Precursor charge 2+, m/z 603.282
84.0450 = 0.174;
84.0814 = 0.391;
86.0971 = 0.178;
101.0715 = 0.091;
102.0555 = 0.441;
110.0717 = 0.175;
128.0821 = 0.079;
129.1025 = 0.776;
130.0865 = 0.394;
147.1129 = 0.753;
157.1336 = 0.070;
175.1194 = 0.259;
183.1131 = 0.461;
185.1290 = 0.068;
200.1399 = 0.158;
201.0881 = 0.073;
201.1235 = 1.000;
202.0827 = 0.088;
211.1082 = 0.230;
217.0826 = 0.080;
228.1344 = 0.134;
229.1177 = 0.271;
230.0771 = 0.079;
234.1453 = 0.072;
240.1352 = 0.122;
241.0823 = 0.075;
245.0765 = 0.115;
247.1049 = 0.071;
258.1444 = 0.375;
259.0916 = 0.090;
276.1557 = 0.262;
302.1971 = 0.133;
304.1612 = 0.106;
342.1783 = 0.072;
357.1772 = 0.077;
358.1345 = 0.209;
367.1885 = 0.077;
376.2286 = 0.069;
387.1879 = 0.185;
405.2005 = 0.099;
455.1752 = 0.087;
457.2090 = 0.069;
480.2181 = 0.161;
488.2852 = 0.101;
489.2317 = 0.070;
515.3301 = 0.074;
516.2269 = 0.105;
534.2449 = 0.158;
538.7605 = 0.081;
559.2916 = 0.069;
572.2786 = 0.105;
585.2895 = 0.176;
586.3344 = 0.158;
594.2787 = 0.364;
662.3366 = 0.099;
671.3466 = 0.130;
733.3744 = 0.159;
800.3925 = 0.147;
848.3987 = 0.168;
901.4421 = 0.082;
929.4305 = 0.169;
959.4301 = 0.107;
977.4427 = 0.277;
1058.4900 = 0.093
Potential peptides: {"EVEDAKEEEK": 0.99}
Theoretical neutral mass: 1204.5459 Da
Share of listed intensity explained: 66%
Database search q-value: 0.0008
Source protein: Trans-Golgi network integral membrane protein 2 (tgn-38, G5EFW0)
Residues: 136-145
Species: Caenorhabditis elegans
Neutral mass: 1204.549 Da
Order taken from the database: none
Matched peaks: 84.0450 (imm(E-H2O)), 84.0814 (imm(K-NH3)), 102.0555 (a1+), 129.1025 (y1-H2O+), 130.0865 (y1-NH3+), 147.1129 (y1+), 200.1399 (internal AK), 201.1235 (a2+), 211.1082 (b2-H2O+), 217.0826 (internal ED-CO), 229.1177 (b2+), 241.0823 (internal EE-H2O), 245.0765 (internal ED), 258.1444 (y2-H2O+), 259.0916 (internal EE), 276.1557 (y2+), 367.1885 (y6++), 387.1879 (y3-H2O+), 405.2005 (y3+), 455.1752 (b4-H2O+), 480.2181 (y8-H2O++), 489.2317 (y8++), 516.2269 (y4-H2O+), 534.2449 (y4+), 538.7605 (y9++), 594.2787 (parent-H2O++), 662.3366 (y5+), 733.3744 (y6+), 848.3987 (y7+), 959.4301 (y8-H2O+), 977.4427 (y8+), 1058.4900 (y9-H2O+)

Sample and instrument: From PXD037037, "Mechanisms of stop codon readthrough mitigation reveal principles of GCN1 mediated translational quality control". Species listed for the study: Caenorhabditis elegans and Homo sapiens. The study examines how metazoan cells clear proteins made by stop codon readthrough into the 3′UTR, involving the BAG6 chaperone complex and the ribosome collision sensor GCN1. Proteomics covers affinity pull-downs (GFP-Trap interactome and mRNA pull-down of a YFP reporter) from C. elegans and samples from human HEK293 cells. Protease used: trypsin. Precursors were fragmented using HCD; instrument: Q Exactive HF.